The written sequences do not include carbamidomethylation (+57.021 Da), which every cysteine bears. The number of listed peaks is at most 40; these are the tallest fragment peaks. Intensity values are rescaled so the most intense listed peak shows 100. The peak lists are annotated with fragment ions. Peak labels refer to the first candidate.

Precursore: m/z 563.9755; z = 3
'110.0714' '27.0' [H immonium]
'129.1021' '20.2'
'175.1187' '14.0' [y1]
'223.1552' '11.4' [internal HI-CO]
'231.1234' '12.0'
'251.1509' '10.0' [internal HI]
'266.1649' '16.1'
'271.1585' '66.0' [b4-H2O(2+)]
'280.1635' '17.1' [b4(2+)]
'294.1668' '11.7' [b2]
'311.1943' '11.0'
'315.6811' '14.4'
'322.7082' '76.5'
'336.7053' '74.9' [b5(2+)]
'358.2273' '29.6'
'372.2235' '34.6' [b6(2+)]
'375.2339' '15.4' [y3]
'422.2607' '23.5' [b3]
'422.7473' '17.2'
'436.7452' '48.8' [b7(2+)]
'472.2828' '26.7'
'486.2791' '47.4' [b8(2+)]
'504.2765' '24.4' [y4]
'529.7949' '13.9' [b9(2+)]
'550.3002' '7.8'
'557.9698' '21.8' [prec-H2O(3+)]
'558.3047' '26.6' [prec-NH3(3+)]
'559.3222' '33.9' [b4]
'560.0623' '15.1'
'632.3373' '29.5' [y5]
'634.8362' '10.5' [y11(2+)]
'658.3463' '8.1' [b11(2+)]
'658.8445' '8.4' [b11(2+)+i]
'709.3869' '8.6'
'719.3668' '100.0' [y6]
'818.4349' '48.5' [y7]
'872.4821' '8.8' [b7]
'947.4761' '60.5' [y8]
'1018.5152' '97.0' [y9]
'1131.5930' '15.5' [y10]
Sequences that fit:
1. RHKHIAEVSQEVTR [0.99]
Mass error: -1.4 ppm | Species: Homo sapiens

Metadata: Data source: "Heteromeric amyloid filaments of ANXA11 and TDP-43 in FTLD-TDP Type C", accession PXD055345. The sample is from Homo sapiens. For digestion, chymotrypsin was used. Fragment spectra were generated by HCD and measured on Q Exactive Plus.